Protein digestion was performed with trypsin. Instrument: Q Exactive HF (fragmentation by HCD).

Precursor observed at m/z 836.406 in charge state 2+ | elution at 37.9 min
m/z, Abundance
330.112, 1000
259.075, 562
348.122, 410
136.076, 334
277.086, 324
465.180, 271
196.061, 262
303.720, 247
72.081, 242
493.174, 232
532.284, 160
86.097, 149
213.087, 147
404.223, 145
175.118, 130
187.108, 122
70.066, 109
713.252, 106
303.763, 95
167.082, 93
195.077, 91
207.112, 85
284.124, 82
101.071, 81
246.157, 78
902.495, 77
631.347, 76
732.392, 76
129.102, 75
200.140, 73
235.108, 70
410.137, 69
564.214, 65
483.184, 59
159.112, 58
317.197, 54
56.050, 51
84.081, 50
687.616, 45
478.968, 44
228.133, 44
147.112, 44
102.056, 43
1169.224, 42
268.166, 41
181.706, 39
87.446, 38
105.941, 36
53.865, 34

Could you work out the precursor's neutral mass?
Neutral mass = 2 × (m/z − 1.00728) = 1670.797 Da.

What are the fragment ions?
[(72.081, "Imm-V"), (86.097, "Imm-L/I"), (101.071, "Imm-Q"), (102.056, "a(1)"), (136.076, "Imm-Y"), (175.118, "y(1)"), (200.140, "internal-VQ-CO"), (207.112, "internal-AY-CO"), (213.087, "b(2)-CH4SO"), (228.133, "internal-VQ"), (235.108, "internal-AY"), (246.157, "y(2)"), (259.075, "b(2)-H2O"), (277.086, "b(2)"), (284.124, "b(3)-CH4SO"), (317.197, "y(3)"), (330.112, "b(3)-H2O"), (348.122, "b(3)"), (404.223, "y(4)"), (493.174, "b(4)-H2O"), (532.284, "y(5)"), (564.214, "b(5)-H2O"), (631.347, "y(6)"), (732.392, "y(7)"), (902.495, "y(9)")]

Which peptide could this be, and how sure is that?
EM[+15.9949]AYASTGLTVQSAAR (high, 99%)

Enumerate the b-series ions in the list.
b2 and b3.

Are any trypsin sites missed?
Zero.